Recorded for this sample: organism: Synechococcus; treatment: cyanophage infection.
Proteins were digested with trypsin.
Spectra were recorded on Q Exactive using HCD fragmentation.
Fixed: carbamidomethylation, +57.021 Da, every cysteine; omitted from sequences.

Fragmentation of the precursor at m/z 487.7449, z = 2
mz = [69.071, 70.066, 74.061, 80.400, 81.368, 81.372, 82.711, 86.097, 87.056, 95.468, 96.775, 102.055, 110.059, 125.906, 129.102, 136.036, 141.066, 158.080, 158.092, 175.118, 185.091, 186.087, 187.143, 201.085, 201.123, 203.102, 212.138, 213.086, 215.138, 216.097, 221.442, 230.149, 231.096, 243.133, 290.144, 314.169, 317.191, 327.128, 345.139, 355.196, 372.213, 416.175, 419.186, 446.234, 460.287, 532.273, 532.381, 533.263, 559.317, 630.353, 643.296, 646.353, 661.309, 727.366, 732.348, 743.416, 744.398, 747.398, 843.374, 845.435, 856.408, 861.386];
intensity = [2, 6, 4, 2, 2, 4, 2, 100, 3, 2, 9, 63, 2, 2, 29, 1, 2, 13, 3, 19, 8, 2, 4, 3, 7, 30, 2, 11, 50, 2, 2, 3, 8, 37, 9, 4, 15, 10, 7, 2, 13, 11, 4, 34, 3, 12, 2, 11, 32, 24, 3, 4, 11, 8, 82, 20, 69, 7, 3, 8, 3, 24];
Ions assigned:
| m/z | ion |
|---|---|
| 175.118 | y1 +R |
| 419.186 | y3 +DE |
| 532.273 | y4 +L |
| 661.309 | y5 +E |
| 732.348 | y6 +A |
| 861.386 | y7 +E |
| 243.133 | b2 +IE |
| 314.169 | b3 +A |
| 158.092 | y1-NH3 |
| 643.296 | y5-H2O |
| 843.374 | y7-H2O |
| 215.138 | a2 |
| 201.085 | internal EA |
| 86.097 | Imm-L/I |
| 102.055 | Imm-E |
What it could be:
1. IEAELDER (good)
Formula: C40H67N11O17; Backbone bonds with an ion: 6 of 7; Neutral mass: 973.475 Da; Stretches of unproven order: D6-E7